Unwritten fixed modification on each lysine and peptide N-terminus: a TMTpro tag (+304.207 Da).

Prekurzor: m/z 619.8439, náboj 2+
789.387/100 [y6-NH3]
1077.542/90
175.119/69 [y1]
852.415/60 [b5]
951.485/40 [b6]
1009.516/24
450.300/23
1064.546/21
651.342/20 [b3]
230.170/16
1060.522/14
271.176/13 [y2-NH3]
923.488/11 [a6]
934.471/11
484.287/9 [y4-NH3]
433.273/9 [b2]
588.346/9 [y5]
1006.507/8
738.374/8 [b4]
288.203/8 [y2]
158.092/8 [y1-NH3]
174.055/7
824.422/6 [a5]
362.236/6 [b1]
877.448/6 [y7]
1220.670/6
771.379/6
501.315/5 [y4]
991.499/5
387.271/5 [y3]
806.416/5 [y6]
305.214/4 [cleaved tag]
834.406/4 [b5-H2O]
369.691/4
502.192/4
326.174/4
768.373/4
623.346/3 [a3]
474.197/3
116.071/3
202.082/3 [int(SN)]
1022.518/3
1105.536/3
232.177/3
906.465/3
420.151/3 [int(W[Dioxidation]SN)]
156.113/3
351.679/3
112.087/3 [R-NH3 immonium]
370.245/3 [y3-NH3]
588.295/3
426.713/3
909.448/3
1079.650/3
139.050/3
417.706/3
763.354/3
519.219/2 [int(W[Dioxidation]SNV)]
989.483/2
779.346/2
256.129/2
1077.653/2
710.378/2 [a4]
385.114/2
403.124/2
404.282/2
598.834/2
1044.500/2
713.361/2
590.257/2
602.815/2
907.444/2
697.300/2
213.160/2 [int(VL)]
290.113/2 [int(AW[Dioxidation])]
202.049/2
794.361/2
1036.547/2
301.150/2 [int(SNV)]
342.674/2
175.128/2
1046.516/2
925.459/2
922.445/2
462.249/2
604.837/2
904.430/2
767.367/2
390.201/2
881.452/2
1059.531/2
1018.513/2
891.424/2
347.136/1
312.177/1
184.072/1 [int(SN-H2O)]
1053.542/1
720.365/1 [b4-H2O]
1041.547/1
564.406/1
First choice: GAW[Dioxidation]SNVLR, probable
Molecular formula: C48[13C]7H88N14[15N]2O16; Intensity explained: 55%; Backbone bonds with an ion: 7 of 7; Order not shown by the fragments: none

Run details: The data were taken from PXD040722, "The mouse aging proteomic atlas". The analysed material came from Mus musculus. Recorded for this sample: strain: C57BL/6J; genotype: wild type; mixed in run: ages 6, 15, 24 and 30 months. Peptides were produced with trypsin as the protease. The peptides were measured on Orbitrap Fusion Lumos.